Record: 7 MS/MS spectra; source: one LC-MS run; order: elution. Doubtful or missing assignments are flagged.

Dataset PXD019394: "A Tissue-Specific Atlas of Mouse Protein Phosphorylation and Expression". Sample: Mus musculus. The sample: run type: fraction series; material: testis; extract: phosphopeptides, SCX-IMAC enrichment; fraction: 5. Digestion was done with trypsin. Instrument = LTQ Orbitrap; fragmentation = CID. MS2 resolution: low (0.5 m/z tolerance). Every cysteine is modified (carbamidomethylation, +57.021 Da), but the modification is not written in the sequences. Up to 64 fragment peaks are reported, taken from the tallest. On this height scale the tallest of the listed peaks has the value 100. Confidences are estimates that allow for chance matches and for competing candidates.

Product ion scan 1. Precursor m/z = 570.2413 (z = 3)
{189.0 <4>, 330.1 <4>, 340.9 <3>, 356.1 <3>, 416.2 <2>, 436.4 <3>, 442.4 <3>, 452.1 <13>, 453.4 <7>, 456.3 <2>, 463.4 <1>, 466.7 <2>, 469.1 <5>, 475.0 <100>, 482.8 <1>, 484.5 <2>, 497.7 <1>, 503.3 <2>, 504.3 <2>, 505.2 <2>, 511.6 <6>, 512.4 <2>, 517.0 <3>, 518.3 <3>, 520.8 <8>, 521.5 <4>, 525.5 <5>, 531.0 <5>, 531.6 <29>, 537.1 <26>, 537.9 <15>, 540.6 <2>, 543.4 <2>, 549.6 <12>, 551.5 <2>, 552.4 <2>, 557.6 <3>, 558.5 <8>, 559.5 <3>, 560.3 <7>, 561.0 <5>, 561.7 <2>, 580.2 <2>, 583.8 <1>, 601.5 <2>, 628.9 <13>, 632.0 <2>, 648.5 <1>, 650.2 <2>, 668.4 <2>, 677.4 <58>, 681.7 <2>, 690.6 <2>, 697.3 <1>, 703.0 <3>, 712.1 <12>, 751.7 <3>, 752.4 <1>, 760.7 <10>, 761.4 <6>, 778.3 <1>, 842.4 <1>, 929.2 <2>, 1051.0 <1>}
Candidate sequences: {"TSS[Phospho]PPSS[Phospho]PQHSPALR": "85%", "TSS[Phospho]PPS[Phospho]SPQHSPALR": "10%"}
Too few site-determining ions to place the modification firmly.
Molecular formula: C65H107N21O29P2; Source protein: PR domain zinc finger protein 2 (Prdm2, A2A7B5); Species: Mus musculus
Ion assignments under the best match:
{189.0 <4> [b(2)], 330.1 <4> [?], 340.9 <3> [?], 356.1 <3> [b(3)], 416.2 <2> [?], 436.4 <3> [?], 442.4 <3> [?], 452.1 <13> [b(5)-H3PO4 or y(12)^3+], 453.4 <7> [?], 456.3 <2> [?], 463.4 <1> [?], 466.7 <2> [?], 469.1 <5> [?], 475.0 <100> [y(13)-H3PO4^3+], 482.8 <1> [?], 484.5 <2> [?], 497.7 <1> [?], 503.3 <2> [?], 504.3 <2> [?], 505.2 <2> [?], 511.6 <6> [?], 512.4 <2> [?], 517.0 <3> [?], 518.3 <3> [?], 520.8 <8> [?], 521.5 <4> [?], 525.5 <5> [?], 531.0 <5> [?], 531.6 <29> [y(10)-H3PO4^2+], 537.1 <26> [y(9)^2+], 537.9 <15> [?], 540.6 <2> [?], 543.4 <2> [y(5)], 549.6 <12> [?], 551.5 <2> [?], 552.4 <2> [?], 557.6 <3> [?], 558.5 <8> [?], 559.5 <3> [?], 560.3 <7> [?], 561.0 <5> [?], 561.7 <2> [?], 580.2 <2> [?], 583.8 <1> [?], 601.5 <2> [?], 628.9 <13> [y(11)^2+], 632.0 <2> [?], 648.5 <1> [?], 650.2 <2> [?], 668.4 <2> [?], 677.4 <58> [y(12)^2+], 681.7 <2> [?], 690.6 <2> [?], 697.3 <1> [?], 703.0 <3> [?], 712.1 <12> [y(13)-H3PO4^2+], 751.7 <3> [?], 752.4 <1> [?], 760.7 <10> [y(13)^2+], 761.4 <6> [?], 778.3 <1> [?], 842.4 <1> [?], 929.2 <2> [?], 1051.0 <1> [?]}

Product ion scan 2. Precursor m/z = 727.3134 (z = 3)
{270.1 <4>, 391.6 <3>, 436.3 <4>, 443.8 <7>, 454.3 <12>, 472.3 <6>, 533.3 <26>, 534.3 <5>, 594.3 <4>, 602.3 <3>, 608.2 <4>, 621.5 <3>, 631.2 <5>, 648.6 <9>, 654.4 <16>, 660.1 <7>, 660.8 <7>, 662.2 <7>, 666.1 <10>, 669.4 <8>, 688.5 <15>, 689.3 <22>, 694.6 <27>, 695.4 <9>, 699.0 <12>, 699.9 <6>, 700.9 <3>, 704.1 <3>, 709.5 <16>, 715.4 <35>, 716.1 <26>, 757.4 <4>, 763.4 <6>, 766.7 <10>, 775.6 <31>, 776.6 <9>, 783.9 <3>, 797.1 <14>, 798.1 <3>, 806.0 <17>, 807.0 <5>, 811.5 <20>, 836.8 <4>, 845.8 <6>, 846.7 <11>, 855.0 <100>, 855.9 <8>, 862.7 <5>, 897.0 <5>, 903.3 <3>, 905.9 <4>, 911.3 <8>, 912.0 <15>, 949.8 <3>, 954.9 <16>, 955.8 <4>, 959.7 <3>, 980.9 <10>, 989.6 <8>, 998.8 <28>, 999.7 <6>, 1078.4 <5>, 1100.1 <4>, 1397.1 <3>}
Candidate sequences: {"SPSSLSANVTSS[Phospho]PKGS[Phospho]PSSSR": "60%", "SPSSLSANVTS[Phospho]SPKGS[Phospho]PSSSR": "15%", "SPSSLSANVT[Phospho]SSPKGS[Phospho]PSSSR": "10%", "none of these": "15%"}
Too few site-determining ions to place the modification firmly.
Source protein: Ubiquitin carboxyl-terminal hydrolase 32 (Usp32, F8VPZ3); Species: Mus musculus
Ion assignments under the best match:
{270.1 <4> [?], 391.6 <3> [?], 436.3 <4> [y(4)], 443.8 <7> [?], 454.3 <12> [b(5)-H2O], 472.3 <6> [b(5)], 533.3 <26> [y(5)], 534.3 <5> [y(5) iso1], 594.3 <4> [?], 602.3 <3> [?], 608.2 <4> [?], 621.5 <3> [?], 631.2 <5> [?], 648.6 <9> [b(13)^2+], 654.4 <16> [?], 660.1 <7> [?], 660.8 <7> [?], 662.2 <7> [?], 666.1 <10> [?], 669.4 <8> [y(12)^2+], 688.5 <15> [?], 689.3 <22> [?], 694.6 <27> [prec-H3PO4^3+], 695.4 <9> [?], 699.0 <12> [?], 699.9 <6> [?], 700.9 <3> [?], 704.1 <3> [?], 709.5 <16> [?], 715.4 <35> [?], 716.1 <26> [?], 757.4 <4> [y(7)], 763.4 <6> [?], 766.7 <10> [y(14)-H2O^2+], 775.6 <31> [b(16)-H3PO4^2+ or y(14)^2+], 776.6 <9> [?], 783.9 <3> [?], 797.1 <14> [?], 798.1 <3> [?], 806.0 <17> [y(16)-H3PO4^2+], 807.0 <5> [?], 811.5 <20> [y(15)^2+], 836.8 <4> [?], 845.8 <6> [?], 846.7 <11> [?], 855.0 <100> [y(16)^2+], 855.9 <8> [?], 862.7 <5> [y(17)-H3PO4^2+], 897.0 <5> [?], 903.3 <3> [?], 905.9 <4> [y(18)-H3PO4^2+], 911.3 <8> [?], 912.0 <15> [?], 949.8 <3> [?], 954.9 <16> [y(18)^2+ or b(20)-H3PO4^2+], 955.8 <4> [?], 959.7 <3> [?], 980.9 <10> [?], 989.6 <8> [?], 998.8 <28> [y(19)^2+], 999.7 <6> [?], 1078.4 <5> [?], 1100.1 <4> [?], 1397.1 <3> [?]}

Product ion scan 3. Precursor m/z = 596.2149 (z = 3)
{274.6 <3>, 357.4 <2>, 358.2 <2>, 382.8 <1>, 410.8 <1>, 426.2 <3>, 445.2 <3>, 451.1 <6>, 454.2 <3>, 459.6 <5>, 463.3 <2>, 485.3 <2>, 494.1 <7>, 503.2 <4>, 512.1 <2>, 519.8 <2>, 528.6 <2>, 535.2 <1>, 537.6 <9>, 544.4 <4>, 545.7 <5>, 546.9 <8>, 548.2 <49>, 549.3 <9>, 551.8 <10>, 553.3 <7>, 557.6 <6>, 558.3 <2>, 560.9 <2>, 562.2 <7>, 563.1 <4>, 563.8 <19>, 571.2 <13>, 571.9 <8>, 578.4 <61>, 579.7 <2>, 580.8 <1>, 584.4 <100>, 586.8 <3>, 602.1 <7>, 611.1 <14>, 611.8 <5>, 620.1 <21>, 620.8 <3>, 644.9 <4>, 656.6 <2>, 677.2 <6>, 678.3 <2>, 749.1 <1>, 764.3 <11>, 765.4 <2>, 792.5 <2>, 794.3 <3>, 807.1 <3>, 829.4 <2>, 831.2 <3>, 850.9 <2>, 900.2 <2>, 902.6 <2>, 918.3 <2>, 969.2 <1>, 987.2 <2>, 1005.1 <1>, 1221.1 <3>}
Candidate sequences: {"ERS[Phospho]DS[Phospho]GGSSSEPFER": "65%", "ERS[Phospho]DSGGS[Phospho]SSEPFER": "15%", "ERSDS[Phospho]GGS[Phospho]SSEPFER": "15%"}
Too few site-determining ions to place the modification firmly.
Source protein: Protein PRRC2A (Prrc2a, Q7TSC1); Species: Mus musculus
Ion assignments under the best match:
{274.6 <3> [y(4)^2+], 357.4 <2> [?], 358.2 <2> [?], 382.8 <1> [?], 410.8 <1> [?], 426.2 <3> [y(7)^2+], 445.2 <3> [?], 451.1 <6> [y(3)], 454.2 <3> [?], 459.6 <5> [b(8)-H2O^2+], 463.3 <2> [?], 485.3 <2> [?], 494.1 <7> [?], 503.2 <4> [?], 512.1 <2> [b(9)^2+], 519.8 <2> [?], 528.6 <2> [?], 535.2 <1> [?], 537.6 <9> [?], 544.4 <4> [?], 545.7 <5> [?], 546.9 <8> [?], 548.2 <49> [y(4)], 549.3 <9> [y(4) iso1], 551.8 <10> [?], 553.3 <7> [y(14)^3+], 557.6 <6> [?], 558.3 <2> [?], 560.9 <2> [?], 562.2 <7> [?], 563.1 <4> [?], 563.8 <19> [prec-H3PO4^3+], 571.2 <13> [b(11)-H3PO4^2+], 571.9 <8> [?], 578.4 <61> [?], 579.7 <2> [?], 580.8 <1> [?], 584.4 <100> [?], 586.8 <3> [?], 602.1 <7> [?], 611.1 <14> [b(11)-H2O^2+], 611.8 <5> [?], 620.1 <21> [b(11)^2+ or b(12)-H3PO4^2+], 620.8 <3> [?], 644.9 <4> [?], 656.6 <2> [?], 677.2 <6> [y(5)], 678.3 <2> [y(5) iso1], 749.1 <1> [?], 764.3 <11> [y(6)], 765.4 <2> [y(6) iso1], 792.5 <2> [?], 794.3 <3> [?], 807.1 <3> [?], 829.4 <2> [?], 831.2 <3> [?], 850.9 <2> [?], 900.2 <2> [?], 902.6 <2> [?], 918.3 <2> [?], 969.2 <1> [?], 987.2 <2> [?], 1005.1 <1> [?], 1221.1 <3> [?]}

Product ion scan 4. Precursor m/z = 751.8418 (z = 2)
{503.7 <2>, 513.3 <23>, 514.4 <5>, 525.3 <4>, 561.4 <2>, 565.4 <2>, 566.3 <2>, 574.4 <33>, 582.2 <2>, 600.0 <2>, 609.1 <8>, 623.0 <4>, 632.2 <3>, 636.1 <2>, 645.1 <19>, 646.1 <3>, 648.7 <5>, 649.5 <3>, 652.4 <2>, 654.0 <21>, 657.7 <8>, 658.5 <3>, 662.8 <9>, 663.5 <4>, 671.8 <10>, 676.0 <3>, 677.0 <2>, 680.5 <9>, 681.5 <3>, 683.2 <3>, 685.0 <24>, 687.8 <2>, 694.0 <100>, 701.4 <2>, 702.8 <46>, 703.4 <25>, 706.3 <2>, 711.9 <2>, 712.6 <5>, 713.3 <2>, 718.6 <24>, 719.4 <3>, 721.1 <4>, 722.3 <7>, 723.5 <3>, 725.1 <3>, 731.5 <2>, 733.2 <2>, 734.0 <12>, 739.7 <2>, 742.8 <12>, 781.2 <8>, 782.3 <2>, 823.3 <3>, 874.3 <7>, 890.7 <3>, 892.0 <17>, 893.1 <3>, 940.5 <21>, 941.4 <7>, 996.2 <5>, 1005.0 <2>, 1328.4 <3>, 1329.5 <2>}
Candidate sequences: {"TSS[Phospho]PLRTS[Phospho]PQLR": "98%"}
Molecular formula: C56H101N19O25P2
Ion assignments:
{503.7 <2> [?], 513.3 <23> [y(4)], 514.4 <5> [y(4) iso1], 525.3 <4> [?], 561.4 <2> [?], 565.4 <2> [?], 566.3 <2> [?], 574.4 <33> [y(9)^2+], 582.2 <2> [y(5)-H3PO4], 600.0 <2> [?], 609.1 <8> [y(10)-H3PO4^2+], 623.0 <4> [?], 632.2 <3> [?], 636.1 <2> [?], 645.1 <19> [?], 646.1 <3> [?], 648.7 <5> [?], 649.5 <3> [?], 652.4 <2> [?], 654.0 <21> [?], 657.7 <8> [?], 658.5 <3> [?], 662.8 <9> [?], 663.5 <4> [?], 671.8 <10> [?], 676.0 <3> [?], 677.0 <2> [?], 680.5 <9> [y(5)], 681.5 <3> [y(5) iso1], 683.2 <3> [?], 685.0 <24> [?], 687.8 <2> [?], 694.0 <100> [?], 701.4 <2> [y(11)^2+], 702.8 <46> [prec-H3PO4^2+], 703.4 <25> [?], 706.3 <2> [?], 711.9 <2> [?], 712.6 <5> [?], 713.3 <2> [?], 718.6 <24> [?], 719.4 <3> [?], 721.1 <4> [?], 722.3 <7> [b(6)], 723.5 <3> [?], 725.1 <3> [?], 731.5 <2> [?], 733.2 <2> [?], 734.0 <12> [?], 739.7 <2> [?], 742.8 <12> [prec-H2O^2+], 781.2 <8> [y(6)], 782.3 <2> [y(6) iso1], 823.3 <3> [b(7)], 874.3 <7> [?], 890.7 <3> [?], 892.0 <17> [?], 893.1 <3> [?], 940.5 <21> [?], 941.4 <7> [?], 996.2 <5> [?], 1005.0 <2> [?], 1328.4 <3> [?], 1329.5 <2> [?]}

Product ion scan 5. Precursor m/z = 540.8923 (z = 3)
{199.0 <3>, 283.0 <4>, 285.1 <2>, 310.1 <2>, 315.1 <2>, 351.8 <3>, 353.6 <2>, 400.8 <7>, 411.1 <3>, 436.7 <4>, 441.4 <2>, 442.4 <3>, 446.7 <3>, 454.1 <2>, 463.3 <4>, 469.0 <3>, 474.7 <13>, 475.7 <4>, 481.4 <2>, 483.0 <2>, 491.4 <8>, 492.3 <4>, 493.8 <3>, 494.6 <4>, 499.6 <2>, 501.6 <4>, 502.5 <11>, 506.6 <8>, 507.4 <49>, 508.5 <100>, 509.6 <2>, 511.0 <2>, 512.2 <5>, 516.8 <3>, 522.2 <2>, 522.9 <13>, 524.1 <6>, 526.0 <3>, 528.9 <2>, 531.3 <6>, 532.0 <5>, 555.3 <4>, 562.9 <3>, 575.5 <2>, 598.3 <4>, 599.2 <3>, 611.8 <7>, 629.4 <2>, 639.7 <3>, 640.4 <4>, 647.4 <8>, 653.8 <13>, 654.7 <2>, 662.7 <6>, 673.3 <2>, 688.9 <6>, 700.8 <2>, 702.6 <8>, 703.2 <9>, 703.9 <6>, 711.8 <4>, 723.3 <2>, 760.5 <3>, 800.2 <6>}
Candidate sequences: {"TPEALKT[Phospho]PES[Phospho]MEK": "99%"}
Molecular formula: C62H107N15O29P2S; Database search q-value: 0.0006
Ion assignments:
{199.0 <3> [b(2)], 283.0 <4> [?], 285.1 <2> [?], 310.1 <2> [?], 315.1 <2> [?], 351.8 <3> [?], 353.6 <2> [?], 400.8 <7> [?], 411.1 <3> [?], 436.7 <4> [?], 441.4 <2> [?], 442.4 <3> [?], 446.7 <3> [?], 454.1 <2> [?], 463.3 <4> [?], 469.0 <3> [?], 474.7 <13> [?], 475.7 <4> [?], 481.4 <2> [?], 483.0 <2> [?], 491.4 <8> [?], 492.3 <4> [?], 493.8 <3> [?], 494.6 <4> [?], 499.6 <2> [?], 501.6 <4> [?], 502.5 <11> [?], 506.6 <8> [?], 507.4 <49> [y(12)^3+], 508.5 <100> [prec-H3PO4^3+], 509.6 <2> [?], 511.0 <2> [?], 512.2 <5> [b(5)], 516.8 <3> [?], 522.2 <2> [?], 522.9 <13> [?], 524.1 <6> [?], 526.0 <3> [?], 528.9 <2> [?], 531.3 <6> [?], 532.0 <5> [?], 555.3 <4> [?], 562.9 <3> [?], 575.5 <2> [?], 598.3 <4> [?], 599.2 <3> [?], 611.8 <7> [y(9)^2+], 629.4 <2> [?], 639.7 <3> [?], 640.4 <4> [b(6)], 647.4 <8> [y(10)^2+], 653.8 <13> [?], 654.7 <2> [?], 662.7 <6> [?], 673.3 <2> [?], 688.9 <6> [b(12)-H3PO4^2+], 700.8 <2> [?], 702.6 <8> [?], 703.2 <9> [y(5)], 703.9 <6> [?], 711.8 <4> [?], 723.3 <2> [b(7)-H3PO4], 760.5 <3> [?], 800.2 <6> [y(6)]}

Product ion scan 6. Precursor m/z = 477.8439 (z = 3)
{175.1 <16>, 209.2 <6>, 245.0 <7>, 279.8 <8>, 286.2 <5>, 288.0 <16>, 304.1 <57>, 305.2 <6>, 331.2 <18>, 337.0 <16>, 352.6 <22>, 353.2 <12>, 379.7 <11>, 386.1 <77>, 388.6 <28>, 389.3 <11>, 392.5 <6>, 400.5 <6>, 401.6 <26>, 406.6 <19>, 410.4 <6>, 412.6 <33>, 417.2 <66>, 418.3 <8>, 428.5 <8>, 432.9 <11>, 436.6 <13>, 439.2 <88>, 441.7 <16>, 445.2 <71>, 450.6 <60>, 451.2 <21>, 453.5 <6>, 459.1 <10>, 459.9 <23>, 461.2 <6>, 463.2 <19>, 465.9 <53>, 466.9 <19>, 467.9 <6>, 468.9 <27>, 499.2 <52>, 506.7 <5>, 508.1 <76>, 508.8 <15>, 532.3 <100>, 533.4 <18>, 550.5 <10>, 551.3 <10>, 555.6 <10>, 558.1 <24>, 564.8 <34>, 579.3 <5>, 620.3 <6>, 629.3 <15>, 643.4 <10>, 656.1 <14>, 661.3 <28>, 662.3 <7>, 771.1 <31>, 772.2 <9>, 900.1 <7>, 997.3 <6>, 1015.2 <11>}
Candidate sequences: {"AHS[Phospho]S[Phospho]LDEDLER": "99%"}
Molecular formula: C51H84N16O28P2; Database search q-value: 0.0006; Source protein: Inactive serine/threonine-protein kinase TEX14 (Tex14, Q7M6U3); Species: Mus musculus
Ion assignments:
{175.1 <16> [y(1)], 209.2 <6> [?], 245.0 <7> [?], 279.8 <8> [b(5)-H3PO4^2+], 286.2 <5> [y(2)-H2O], 288.0 <16> [?], 304.1 <57> [y(2)], 305.2 <6> [?], 331.2 <18> [y(5)^2+], 337.0 <16> [b(6)-H3PO4^2+], 352.6 <22> [?], 353.2 <12> [?], 379.7 <11> [y(6)-H2O^2+], 386.1 <77> [b(6)^2+], 388.6 <28> [y(6)^2+], 389.3 <11> [?], 392.5 <6> [?], 400.5 <6> [?], 401.6 <26> [b(7)-H3PO4^2+], 406.6 <19> [?], 410.4 <6> [?], 412.6 <33> [?], 417.2 <66> [y(3)], 418.3 <8> [y(3) iso1], 428.5 <8> [?], 432.9 <11> [?], 436.6 <13> [?], 439.2 <88> [?], 441.7 <16> [b(7)-H2O^2+], 445.2 <71> [?], 450.6 <60> [b(7)^2+], 451.2 <21> [?], 453.5 <6> [?], 459.1 <10> [b(8)-H3PO4^2+], 459.9 <23> [?], 461.2 <6> [?], 463.2 <19> [?], 465.9 <53> [?], 466.9 <19> [?], 467.9 <6> [?], 468.9 <27> [?], 499.2 <52> [b(8)-H2O^2+], 506.7 <5> [?], 508.1 <76> [b(8)^2+], 508.8 <15> [?], 532.3 <100> [y(4)], 533.4 <18> [y(4) iso1], 550.5 <10> [?], 551.3 <10> [?], 555.6 <10> [b(9)-H2O^2+], 558.1 <24> [b(5)-H3PO4], 564.8 <34> [b(9)^2+], 579.3 <5> [?], 620.3 <6> [b(10)-H2O^2+], 629.3 <15> [b(10)^2+], 643.4 <10> [?], 656.1 <14> [b(5)], 661.3 <28> [y(5)], 662.3 <7> [y(5) iso1], 771.1 <31> [b(6)], 772.2 <9> [b(6) iso1], 900.1 <7> [b(7)], 997.3 <6> [b(8)-H2O], 1015.2 <11> [b(8)]}

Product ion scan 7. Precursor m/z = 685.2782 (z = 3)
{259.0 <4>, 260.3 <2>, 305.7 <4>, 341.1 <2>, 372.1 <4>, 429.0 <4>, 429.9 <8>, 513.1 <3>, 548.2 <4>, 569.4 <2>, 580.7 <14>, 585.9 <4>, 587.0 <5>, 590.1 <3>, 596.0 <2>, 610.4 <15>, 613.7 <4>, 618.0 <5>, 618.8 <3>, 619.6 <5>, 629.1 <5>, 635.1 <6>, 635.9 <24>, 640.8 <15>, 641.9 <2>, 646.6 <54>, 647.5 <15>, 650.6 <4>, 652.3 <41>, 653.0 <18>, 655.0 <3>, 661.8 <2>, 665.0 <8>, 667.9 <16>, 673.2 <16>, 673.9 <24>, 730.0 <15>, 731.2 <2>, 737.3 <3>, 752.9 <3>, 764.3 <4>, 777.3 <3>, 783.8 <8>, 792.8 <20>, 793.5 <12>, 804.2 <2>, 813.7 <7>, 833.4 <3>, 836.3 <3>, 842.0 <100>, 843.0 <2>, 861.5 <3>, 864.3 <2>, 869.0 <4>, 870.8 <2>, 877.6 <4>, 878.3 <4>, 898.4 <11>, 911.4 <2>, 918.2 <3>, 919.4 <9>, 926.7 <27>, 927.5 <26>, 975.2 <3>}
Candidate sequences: {"NSGLGS[Phospho]PSHLCSS[Phospho]PPGPSR": "90%"}
Molecular formula: C77H126N26O34P2S; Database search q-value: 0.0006; Source protein: RING finger protein unkempt homolog (Unk, Q8BL48); Species: Mus musculus
Ion assignments:
{259.0 <4> [b(3)], 260.3 <2> [?], 305.7 <4> [?], 341.1 <2> [?], 372.1 <4> [b(4)], 429.0 <4> [?], 429.9 <8> [?], 513.1 <3> [?], 548.2 <4> [?], 569.4 <2> [y(10)^2+], 580.7 <14> [?], 585.9 <4> [?], 587.0 <5> [?], 590.1 <3> [?], 596.0 <2> [?], 610.4 <15> [y(6)], 613.7 <4> [?], 618.0 <5> [?], 618.8 <3> [?], 619.6 <5> [?], 629.1 <5> [?], 635.1 <6> [?], 635.9 <24> [?], 640.8 <15> [?], 641.9 <2> [?], 646.6 <54> [?], 647.5 <15> [?], 650.6 <4> [?], 652.3 <41> [prec-H3PO4^3+], 653.0 <18> [?], 655.0 <3> [?], 661.8 <2> [?], 665.0 <8> [?], 667.9 <16> [?], 673.2 <16> [?], 673.9 <24> [b(13)-H3PO4^2+], 730.0 <15> [y(13)^2+], 731.2 <2> [?], 737.3 <3> [?], 752.9 <3> [?], 764.3 <4> [?], 777.3 <3> [y(7)], 783.8 <8> [?], 792.8 <20> [y(15)-H3PO4^2+], 793.5 <12> [?], 804.2 <2> [?], 813.7 <7> [?], 833.4 <3> [?], 836.3 <3> [?], 842.0 <100> [y(15)^2+], 843.0 <2> [?], 861.5 <3> [?], 864.3 <2> [y(8)], 869.0 <4> [?], 870.8 <2> [?], 877.6 <4> [?], 878.3 <4> [?], 898.4 <11> [y(16)^2+], 911.4 <2> [?], 918.2 <3> [?], 919.4 <9> [?], 926.7 <27> [?], 927.5 <26> [?], 975.2 <3> [?]}